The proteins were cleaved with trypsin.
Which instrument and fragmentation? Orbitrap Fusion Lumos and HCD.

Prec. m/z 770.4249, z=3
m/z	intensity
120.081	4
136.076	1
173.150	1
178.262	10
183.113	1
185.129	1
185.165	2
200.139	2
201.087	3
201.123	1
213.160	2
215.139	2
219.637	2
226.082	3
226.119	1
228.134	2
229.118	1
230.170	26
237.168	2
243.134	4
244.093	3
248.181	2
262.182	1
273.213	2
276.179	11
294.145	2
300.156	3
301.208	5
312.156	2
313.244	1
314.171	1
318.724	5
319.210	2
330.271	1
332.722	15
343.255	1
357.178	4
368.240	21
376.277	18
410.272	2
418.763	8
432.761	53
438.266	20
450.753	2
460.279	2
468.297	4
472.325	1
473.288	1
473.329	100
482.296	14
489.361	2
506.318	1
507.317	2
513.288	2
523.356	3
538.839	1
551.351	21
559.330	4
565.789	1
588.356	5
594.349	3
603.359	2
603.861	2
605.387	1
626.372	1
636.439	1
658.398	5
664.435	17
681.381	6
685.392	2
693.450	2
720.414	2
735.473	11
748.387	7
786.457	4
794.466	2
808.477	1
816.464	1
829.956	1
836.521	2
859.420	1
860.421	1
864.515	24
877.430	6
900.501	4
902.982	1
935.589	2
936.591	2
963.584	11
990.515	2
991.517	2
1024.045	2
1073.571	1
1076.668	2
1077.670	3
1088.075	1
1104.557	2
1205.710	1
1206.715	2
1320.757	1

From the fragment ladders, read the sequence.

The precursor ion at m/z 770.4249 carries charge 3+, so its neutral mass is 2308.253 Da.

With water plus a proton (19.018) as the starting point, the y ladder from the C-terminus reads:
y1 376.277: +357.259 = K(+229.16)
y2 473.329: +97.052 = P
y3 588.356: +115.027 = D
y4 748.387: +160.031 = C(+57.02)
y5 877.430: +129.043 = E
y6 990.515: +113.085 = L/I
y7 1104.557: +114.042 = N
Difference between MH+ and the last y ion: 1204.70 = an unassigned stretch

b ions read from the N-terminal end; the starting point is a proton (1.007):
b1 301.208: +300.201 = A with the terminal +229.16
b2 438.266: +137.058 = H
b3 551.351: +113.085 = L/I
b4 664.435: +113.084 = L/I
b5 735.473: +71.038 = A
b6 864.515: +129.042 = E
b7 963.584: +99.069 = V
b8 1076.668: +113.084 = L/I
b9 1205.710: +129.042 = E

Spectrum assigned to [+229.1629]-AHLLAEVIENLEC[+57.0215]DPK[+229.1629] (calc. 2308.250 Da). Caveat: nothing in these steps tells L from I.

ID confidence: 0.99
Annotated peaks: {"y2": 473.329, "b6²⁺": 432.761, "intact tag": 230.170, "b6": 864.515, "b3": 551.351, "b5²⁺": 368.240, "b2": 438.266, "y1": 376.277, "b4": 664.435, "b4²⁺": 332.722, "b7²⁺": 482.296, "b7": 963.584, "b5": 735.473, "b3²⁺": 276.179, "y4": 748.387, "y5": 877.430, "y3": 588.356, "b1": 301.208, "int. IE": 243.134, "int. IEN": 357.178, "int. AE": 201.087, "b8 iso1": 1077.670, "int. EN": 244.093, "b9-H2O²⁺": 594.349, "a3": 523.356, "int. AEV": 300.156, "int. EN-H2O": 226.082, "b8": 1076.668, "int. NL-CO": 200.139, "a6": 836.521, "int. VI-CO": 185.165, "a2": 410.272, "y7": 1104.557, "int. IE-CO": 215.139, "b9²⁺ iso1": 603.861, "int. NL": 228.134, "b9²⁺": 603.359, "y6 iso1": 991.517, "a1": 273.213, "b2²⁺": 219.637, "int. VI": 213.160, "b9 iso1": 1206.715, "y6": 990.515, "y2²⁺": 237.168, "a7 iso1": 936.591, "a7": 935.589, "int. EV-CO": 201.123, "b7-H2O²⁺": 473.288, "y5-H2O iso1": 860.421, "int. LA": 185.129, "a4": 636.439, "b8²⁺": 538.839, "int. EV": 229.118, "int. LAE": 314.171, "y5-H2O": 859.420, "b9": 1205.710}
Probably co-isolated: [+229.1629]-LSEVQNMASEEK[+229.1629]LEQLLSSMK[+229.1629], 4+, precursor 771.18. Ions: y2 507.317, b3 559.330, b4 658.398, y4 681.381, b5 786.457, y5 794.466, b6 900.501